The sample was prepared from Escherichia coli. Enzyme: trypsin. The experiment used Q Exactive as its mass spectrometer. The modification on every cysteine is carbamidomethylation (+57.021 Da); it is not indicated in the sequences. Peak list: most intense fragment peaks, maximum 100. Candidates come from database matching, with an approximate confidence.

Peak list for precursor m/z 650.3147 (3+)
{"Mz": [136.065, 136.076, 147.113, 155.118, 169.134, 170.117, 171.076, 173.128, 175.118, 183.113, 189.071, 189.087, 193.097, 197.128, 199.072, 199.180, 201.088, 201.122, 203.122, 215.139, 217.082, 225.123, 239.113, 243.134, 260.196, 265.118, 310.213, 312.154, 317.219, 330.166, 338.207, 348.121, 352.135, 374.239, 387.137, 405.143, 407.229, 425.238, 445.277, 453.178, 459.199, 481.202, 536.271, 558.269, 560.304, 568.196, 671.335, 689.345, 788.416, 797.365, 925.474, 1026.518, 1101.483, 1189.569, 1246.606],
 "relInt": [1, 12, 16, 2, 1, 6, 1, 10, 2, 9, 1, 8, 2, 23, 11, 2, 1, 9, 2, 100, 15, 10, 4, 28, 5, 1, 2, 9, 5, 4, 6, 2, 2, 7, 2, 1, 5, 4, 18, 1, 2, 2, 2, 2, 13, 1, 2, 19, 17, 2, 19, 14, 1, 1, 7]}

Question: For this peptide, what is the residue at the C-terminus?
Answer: Lysine, K.

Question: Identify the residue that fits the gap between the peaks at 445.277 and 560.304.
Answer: The gap is 115.027, which matches asparagine (N) with deamidation, residue mass 115.027.

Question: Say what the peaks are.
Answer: 147.11 is y1, 260.20 is y2, 317.22 is y3, 374.24 is y4, 445.28 is y5, 560.30 is y6, 689.35 is y7, 788.42 is y8, 925.47 is y9, 1026.52 is y10, 1246.61 is y12, 797.37 is y15 2+, 243.13 is b2, 671.34 is y7-H2O, 225.12 is b2-H2O, 338.21 is b3-H2O, 425.24 is b4-H2O, 215.14 is a2, 173.13 is LS-CO internal, 183.11 is LS-H2O internal, 189.07 is MG internal, 189.09 is SE-CO internal, 199.07 is SE-H2O internal, 201.12 is LS internal, 217.08 is SE internal, 239.11 is TH internal, 265.12 is YT internal, 312.15 is LSE-H2O internal, 330.17 is LSE internal, 348.12 is SEM internal, 352.14 is MGY internal, 405.14 is SEMG internal, 453.18 is MGYT internal, 459.20 is GYTH internal, 481.20 is HVEN(deam) internal, 136.08 is Imm-Y

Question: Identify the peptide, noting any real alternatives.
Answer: EILSEMGYTHVEN(deam)AGGLK
How sure: near certain

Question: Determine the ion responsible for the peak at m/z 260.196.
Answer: The ion y2 accounts for m/z 260.196: the last 2 residues (LK), charge 1+.

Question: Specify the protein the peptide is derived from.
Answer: Thiosulfate sulfurtransferase PspE (pspE, P23857), residues 78 to 95.

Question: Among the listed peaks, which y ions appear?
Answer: y1, y2, y3, y4, y5, y6, y7, y8, y9, y10, y12 and y15.